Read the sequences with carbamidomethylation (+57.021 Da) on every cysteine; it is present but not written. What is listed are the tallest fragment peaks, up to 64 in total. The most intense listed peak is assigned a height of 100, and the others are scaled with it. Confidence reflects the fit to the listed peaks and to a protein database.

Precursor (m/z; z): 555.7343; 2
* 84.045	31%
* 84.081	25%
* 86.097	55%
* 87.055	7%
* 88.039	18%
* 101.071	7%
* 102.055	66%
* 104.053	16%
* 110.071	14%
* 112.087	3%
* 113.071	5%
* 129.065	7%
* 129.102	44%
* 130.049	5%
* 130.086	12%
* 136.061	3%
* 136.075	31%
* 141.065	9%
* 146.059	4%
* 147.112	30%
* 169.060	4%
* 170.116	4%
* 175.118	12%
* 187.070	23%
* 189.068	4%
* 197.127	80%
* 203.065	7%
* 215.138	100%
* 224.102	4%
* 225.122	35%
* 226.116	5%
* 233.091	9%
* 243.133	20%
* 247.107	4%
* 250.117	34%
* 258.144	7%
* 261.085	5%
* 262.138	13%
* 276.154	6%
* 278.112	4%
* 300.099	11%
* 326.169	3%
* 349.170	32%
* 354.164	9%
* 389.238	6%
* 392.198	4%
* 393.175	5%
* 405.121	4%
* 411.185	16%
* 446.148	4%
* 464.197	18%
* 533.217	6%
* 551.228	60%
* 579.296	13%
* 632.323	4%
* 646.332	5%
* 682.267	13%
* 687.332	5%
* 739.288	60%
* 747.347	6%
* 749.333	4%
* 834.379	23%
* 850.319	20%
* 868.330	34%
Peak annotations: y1+ at 147.112, y2+ at 262.138, y3+ at 349.170, y4+ at 464.197, y5+ at 551.228, y6+ at 682.267, y7+ at 739.288, y8+ at 868.330, b2+ at 243.133, y1-H2O+ at 129.102, y1-NH3+ at 130.086, y5-H2O+ at 533.217, y8-H2O+ at 850.319, b2-H2O+ at 225.122, b3-H2O+ at 354.164, b4-H2O+ at 411.185, a1+ at 102.055, a2+ at 215.138, int. EG-H2O at 169.060, int. EG at 187.070, int. GM at 189.068, int. SD at 203.065, int. SDSD at 405.121, immonium E-H2O at 84.045, immonium K-NH3 at 84.081, immonium L/I at 86.097, immonium D at 88.039, immonium M at 104.053
Proposed sequence: ELEGMSDSDK (very high, 99%)
Chemical formula: C43H71N11O21S
Calculated mass: 1109.4547 Da
Precursor mass error: -0.6 ppm
Share of listed intensity explained: 68%
Bond coverage: 8 of 9
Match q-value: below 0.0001
Residues whose order the peaks leave open: E1-L2
Likely also present: NYSDNELEK/2 at m/z 556.25, with y2+ at 276.154, b2+ at 278.112, y3+ at 389.238, y5+ at 632.323, y6+ at 747.347, y7+ at 834.379

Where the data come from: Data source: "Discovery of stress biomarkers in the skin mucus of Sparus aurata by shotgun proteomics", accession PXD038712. Taxon: Sparus aurata. Sample conditions: material: skin mucus; treatment: hypoxia. Proteolysis was carried out with trypsin. Mass spectrometer: Q Exactive.